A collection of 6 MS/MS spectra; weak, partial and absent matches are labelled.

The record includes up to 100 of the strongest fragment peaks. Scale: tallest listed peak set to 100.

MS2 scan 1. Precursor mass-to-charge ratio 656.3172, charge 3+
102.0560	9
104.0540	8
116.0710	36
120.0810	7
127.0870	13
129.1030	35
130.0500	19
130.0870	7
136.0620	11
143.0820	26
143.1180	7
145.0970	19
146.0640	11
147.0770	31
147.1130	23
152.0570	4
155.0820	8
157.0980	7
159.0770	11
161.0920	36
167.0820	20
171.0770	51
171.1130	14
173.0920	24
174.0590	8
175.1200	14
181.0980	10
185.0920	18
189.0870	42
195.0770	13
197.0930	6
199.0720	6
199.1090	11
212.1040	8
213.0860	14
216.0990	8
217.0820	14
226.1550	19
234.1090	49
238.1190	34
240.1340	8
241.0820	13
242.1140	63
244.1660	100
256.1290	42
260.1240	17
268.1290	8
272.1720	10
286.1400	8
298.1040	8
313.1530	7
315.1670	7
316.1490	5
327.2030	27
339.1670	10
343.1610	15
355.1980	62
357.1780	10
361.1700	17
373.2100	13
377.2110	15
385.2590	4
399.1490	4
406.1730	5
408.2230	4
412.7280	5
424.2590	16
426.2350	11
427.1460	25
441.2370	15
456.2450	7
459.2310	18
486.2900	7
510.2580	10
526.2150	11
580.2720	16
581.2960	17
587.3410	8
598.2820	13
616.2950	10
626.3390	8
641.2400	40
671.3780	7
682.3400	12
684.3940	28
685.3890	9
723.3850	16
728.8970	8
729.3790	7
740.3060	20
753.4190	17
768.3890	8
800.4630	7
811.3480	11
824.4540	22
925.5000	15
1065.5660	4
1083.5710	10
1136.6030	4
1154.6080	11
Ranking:
1. STATPSAVASATAS[Phospho]PTLEPK [0.99]
Modified residues: phosphorylation on S14
Fragment assignments: imm(E) at 102.0560 | y1-18 at 129.1030 | y1-17 at 130.0870 | y1 at 147.1130 | a2 at 161.0920 | b2-18 at 171.0770 | b2 at 189.0870 | y2-18 at 226.1550 | int. PSA-18 at 238.1190 | b3-18 at 242.1140 | y2 at 244.1660 | int. PSA at 256.1290 | b3 at 260.1240 | int. TPS-18 at 268.1290 | int. TPS at 286.1400 | b4-18 at 343.1610 | y3-18 at 355.1980 | int. ATPS at 357.1780 | b4 at 361.1700 | y3 at 373.2100 | y7-98(2+) at 377.2110 | y8-98(2+) at 412.7280 | int. PSAVA at 426.2350 | int. PTLE at 441.2370 | y4 at 486.2900 | y5 at 587.3410 | b7-18 at 598.2820 | b7 at 616.2950 | y6 at 684.3940 | y7-98 at 753.4190 | b9-18 at 768.3890 | y8-98 at 824.4540 | y9-98 at 925.5000 | y11-98 at 1083.5710 | y12-98 at 1154.6080

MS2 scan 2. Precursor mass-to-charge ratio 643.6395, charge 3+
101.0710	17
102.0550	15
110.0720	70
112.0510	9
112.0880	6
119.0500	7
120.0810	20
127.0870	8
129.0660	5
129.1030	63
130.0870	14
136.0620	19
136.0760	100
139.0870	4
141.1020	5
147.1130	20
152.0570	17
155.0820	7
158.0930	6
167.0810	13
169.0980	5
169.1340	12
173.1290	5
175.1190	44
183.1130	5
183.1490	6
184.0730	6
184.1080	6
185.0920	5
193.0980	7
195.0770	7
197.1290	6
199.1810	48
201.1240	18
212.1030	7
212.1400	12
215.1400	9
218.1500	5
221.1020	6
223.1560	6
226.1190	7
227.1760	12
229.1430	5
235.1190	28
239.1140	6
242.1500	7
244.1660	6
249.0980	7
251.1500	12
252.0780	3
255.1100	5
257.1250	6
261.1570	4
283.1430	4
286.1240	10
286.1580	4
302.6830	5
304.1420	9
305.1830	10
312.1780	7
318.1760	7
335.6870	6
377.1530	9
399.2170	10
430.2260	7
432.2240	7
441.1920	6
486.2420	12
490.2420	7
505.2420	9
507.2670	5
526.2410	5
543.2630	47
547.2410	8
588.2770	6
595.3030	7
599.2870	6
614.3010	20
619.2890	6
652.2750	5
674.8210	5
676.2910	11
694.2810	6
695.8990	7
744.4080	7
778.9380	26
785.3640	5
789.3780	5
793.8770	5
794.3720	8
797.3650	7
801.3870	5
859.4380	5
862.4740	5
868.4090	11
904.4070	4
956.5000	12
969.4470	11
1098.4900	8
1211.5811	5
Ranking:
1. LLQQHLETAS[Phospho]NAGSSHR [0.95]
Modified residues: phosphorylation on S10
Fragment assignments: imm(Q) at 101.0710 | imm(E) at 102.0550 | imm(H) at 110.0720 | imm(R-17) at 112.0880 | y1-17 at 158.0930 | y1 at 175.1190 | a2 at 199.1810 | b2 at 227.1760 | y2 at 312.1780 | y4 at 486.2420 | int. LQQH at 507.2670 | y5-17 at 526.2410 | y5 at 543.2630 | y6 at 614.3010 | y13-98(2+) at 674.8210 | y8-98 at 797.3650 | b7 at 862.4740 | y9-98 at 868.4090 | y10-98 at 969.4470 | y11-98 at 1098.4900 | y12-98 at 1211.5811

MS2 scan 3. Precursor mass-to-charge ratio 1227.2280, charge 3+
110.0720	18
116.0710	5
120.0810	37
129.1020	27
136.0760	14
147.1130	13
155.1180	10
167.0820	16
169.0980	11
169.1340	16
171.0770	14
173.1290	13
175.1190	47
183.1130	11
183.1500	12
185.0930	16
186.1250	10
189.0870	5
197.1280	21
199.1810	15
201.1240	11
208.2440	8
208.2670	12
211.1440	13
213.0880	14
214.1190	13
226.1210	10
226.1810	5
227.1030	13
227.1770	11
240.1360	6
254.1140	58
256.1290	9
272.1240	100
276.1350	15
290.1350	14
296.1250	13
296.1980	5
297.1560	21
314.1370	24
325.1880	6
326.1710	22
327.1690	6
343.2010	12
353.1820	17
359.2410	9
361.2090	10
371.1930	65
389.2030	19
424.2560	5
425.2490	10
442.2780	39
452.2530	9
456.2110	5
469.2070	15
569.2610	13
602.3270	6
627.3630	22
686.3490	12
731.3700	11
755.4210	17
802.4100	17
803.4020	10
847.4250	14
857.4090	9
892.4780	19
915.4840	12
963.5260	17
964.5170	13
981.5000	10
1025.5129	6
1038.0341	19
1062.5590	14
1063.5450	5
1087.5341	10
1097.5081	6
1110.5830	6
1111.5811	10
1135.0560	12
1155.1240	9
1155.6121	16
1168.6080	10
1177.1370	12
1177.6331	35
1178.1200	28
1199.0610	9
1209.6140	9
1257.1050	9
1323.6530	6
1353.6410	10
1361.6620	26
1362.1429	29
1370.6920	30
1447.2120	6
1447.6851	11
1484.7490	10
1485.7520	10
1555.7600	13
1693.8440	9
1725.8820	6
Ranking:
1. NVTMS[Phospho]PTQSPAQVPDTMSPSAFNFFLAEQDLAR selected as M+2 [0.45]
2. NVTMSPTQS[Phospho]PAQVPDTMSPSAFNFFLAEQDLAR selected as M+2 [0.15]
3. NVT[Phospho]MSPTQSPAQVPDTMSPSAFNFFLAEQDLAR selected as M+2 [0.10]
4. NVTMSPTQSPAQVPDTMS[Phospho]PSAFNFFLAEQDLAR selected as M+2 [0.10]
Fragment assignments for the first candidate: imm(F) at 120.0810 | y1 at 175.1190 | a2 at 186.1250 | b2 at 214.1190 | b3-18 at 297.1560 | y3 at 359.2410 | y5 at 602.3270 | y6 at 731.3700 | y7 at 802.4100 | y8 at 915.4840 | y9 at 1062.5590

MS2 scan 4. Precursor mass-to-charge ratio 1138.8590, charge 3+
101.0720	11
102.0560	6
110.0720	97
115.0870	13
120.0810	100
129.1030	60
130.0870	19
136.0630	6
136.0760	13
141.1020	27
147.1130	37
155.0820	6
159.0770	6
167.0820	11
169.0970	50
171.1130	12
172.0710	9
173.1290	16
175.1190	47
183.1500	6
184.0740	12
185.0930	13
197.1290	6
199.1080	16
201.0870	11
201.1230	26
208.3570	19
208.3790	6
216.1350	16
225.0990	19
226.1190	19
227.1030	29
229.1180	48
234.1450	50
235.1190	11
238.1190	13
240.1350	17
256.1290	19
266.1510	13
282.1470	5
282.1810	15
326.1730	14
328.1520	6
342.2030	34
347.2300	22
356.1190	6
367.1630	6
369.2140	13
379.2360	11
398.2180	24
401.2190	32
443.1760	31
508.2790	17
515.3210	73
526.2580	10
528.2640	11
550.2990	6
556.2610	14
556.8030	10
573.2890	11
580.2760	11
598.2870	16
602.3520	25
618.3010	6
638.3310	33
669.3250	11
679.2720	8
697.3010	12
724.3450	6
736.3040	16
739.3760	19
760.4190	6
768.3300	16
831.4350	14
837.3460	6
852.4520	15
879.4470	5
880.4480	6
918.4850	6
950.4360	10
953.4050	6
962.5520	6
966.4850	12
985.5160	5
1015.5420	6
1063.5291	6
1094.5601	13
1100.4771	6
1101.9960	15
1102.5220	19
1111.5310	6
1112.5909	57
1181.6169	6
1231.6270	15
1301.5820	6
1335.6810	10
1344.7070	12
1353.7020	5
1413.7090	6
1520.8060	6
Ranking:
1. GNDSVSHANAFS[Phospho]LLADAGDHPGSPPSASASPALSK selected as M+2 [0.85]
Modified residues: phosphorylation on S12
Fragment assignments: imm(H) at 110.0720 | imm(F) at 120.0810 | y1-18 at 129.1030 | y1-17 at 130.0870 | y1 at 147.1130 | b2 at 172.0710 | y4-17(2+) at 201.1230 | y2-18 at 216.1350 | y2 at 234.1450 | int. PSA-18 at 238.1190 | int. PSA at 256.1290 | int. SPP at 282.1470 | int. PAL at 282.1810 | y3 at 347.2300 | b4-18 at 356.1190 | int. SPAL at 369.2140 | y11(2+) at 508.2790 | y5 at 515.3210 | y12(2+) at 556.8030 | y6 at 602.3520 | b7-18 at 679.2720 | b7 at 697.3010 | y8 at 760.4190 | b8 at 768.3300 | y10 at 918.4850 | b10 at 953.4050 | y11 at 1015.5420 | b11 at 1100.4771 | b23-98(2+) at 1101.9960 | y12 at 1112.5909 | y13-18 at 1181.6169 | y15-18 at 1335.6810 | y15 at 1353.7020

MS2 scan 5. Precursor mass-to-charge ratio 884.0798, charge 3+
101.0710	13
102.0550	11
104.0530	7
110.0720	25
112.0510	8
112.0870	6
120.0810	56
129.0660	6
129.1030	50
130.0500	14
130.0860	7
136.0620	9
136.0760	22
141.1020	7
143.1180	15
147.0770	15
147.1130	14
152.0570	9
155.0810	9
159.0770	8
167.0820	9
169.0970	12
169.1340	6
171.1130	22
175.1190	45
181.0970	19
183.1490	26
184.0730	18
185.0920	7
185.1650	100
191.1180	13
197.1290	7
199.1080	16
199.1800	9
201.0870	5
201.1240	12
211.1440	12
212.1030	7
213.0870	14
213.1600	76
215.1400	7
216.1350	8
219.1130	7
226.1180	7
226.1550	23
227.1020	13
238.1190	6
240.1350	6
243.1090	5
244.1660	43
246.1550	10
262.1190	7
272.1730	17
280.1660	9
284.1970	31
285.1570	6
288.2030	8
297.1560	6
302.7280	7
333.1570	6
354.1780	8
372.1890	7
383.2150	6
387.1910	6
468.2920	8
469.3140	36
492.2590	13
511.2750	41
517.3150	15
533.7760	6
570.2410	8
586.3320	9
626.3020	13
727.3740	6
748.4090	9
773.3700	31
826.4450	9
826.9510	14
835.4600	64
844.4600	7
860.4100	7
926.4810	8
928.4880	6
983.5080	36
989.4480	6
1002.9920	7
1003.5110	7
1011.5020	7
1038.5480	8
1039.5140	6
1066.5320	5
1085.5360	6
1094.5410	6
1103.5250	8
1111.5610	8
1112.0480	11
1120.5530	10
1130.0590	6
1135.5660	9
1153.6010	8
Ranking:
1. IVAFNQSGIRSGSS[Phospho]T[Phospho]PIFDQHAR selected as M+2 [0.25]
2. IVAFNQS[Phospho]GIRSGSST[Phospho]PIFDQHAR selected as M+2 [0.25]
3. IVAFNQSGIRS[Phospho]GSST[Phospho]PIFDQHAR selected as M+2 [0.20]
4. IVAFNQSGIRSGS[Phospho]ST[Phospho]PIFDQHAR selected as M+2 [0.15]
Fragment assignments for the first candidate: imm(Q) at 101.0710 | imm(H) at 110.0720 | imm(R-17) at 112.0870 | imm(F) at 120.0810 | y1 at 175.1190 | a2 at 185.1650 | b2 at 213.1600 | y2 at 246.1550 | b3 at 284.1970 | int. AFN at 333.1570 | y3 at 383.2150 | y6(2+) at 387.1910 | y8(2+) at 492.2590 | y4 at 511.2750 | y9-98(2+) at 533.7760 | y5 at 626.3020 | y6 at 773.3700 | y8 at 983.5080

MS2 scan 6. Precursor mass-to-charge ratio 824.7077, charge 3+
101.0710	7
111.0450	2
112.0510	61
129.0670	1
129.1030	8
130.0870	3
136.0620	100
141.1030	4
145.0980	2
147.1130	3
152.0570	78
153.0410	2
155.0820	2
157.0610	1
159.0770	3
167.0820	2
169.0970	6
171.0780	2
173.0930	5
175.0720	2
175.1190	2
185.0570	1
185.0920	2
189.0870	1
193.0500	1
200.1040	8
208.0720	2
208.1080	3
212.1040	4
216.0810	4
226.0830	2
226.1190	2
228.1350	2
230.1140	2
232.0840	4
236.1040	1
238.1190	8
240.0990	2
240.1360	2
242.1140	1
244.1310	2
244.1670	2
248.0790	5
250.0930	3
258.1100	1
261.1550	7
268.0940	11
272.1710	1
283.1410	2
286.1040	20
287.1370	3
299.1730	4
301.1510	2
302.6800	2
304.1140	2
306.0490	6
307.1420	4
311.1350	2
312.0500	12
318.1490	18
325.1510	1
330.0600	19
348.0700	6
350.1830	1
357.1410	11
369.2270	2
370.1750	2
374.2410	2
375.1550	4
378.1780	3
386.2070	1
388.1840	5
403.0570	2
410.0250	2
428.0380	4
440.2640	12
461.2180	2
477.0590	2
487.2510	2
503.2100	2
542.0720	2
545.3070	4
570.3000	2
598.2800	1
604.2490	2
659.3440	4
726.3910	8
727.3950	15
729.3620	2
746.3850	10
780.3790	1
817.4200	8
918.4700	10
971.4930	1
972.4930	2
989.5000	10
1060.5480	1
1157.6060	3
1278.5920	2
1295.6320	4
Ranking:
1. DSTAQTSAQVASS[Phospho]PAATASNGNLNK selected as M+1 [0.55]
2. DSTAQTSAQVAS[Phospho]SPAATASNGNLNK selected as M+1 [0.30]
3. DSTAQTS[Phospho]AQVASSPAATASNGNLNK selected as M+1 [0.05]
Fragment assignments for the first candidate: imm(Q) at 101.0710 | y1-18 at 129.1030 | y1-17 at 130.0870 | y1 at 147.1130 | a2 at 175.0720 | b2-18 at 185.0570 | y2-17 at 244.1310 | y2 at 261.1550 | b3-18 at 286.1040 | b3 at 304.1140 | b4-18 at 357.1410 | y3 at 374.2410 | b4 at 375.1550 | b5 at 503.2100 | y5 at 545.3070 | y12-18(2+) at 570.3000 | b6 at 604.2490 | y6 at 659.3440 | y7-17 at 729.3620 | y7 at 746.3850 | y8 at 817.4200 | y9 at 918.4700 | y10-18 at 971.4930 | y10-17 at 972.4930 | y10 at 989.5000 | y11 at 1060.5480 | y12 at 1157.6060

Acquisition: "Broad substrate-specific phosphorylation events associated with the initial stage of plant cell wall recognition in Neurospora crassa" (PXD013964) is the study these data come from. The biological material was derived from Neurospora crassa. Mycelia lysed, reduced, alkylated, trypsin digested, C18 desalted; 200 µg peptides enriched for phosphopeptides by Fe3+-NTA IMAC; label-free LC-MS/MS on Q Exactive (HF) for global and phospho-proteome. Protein cleavage by trypsin.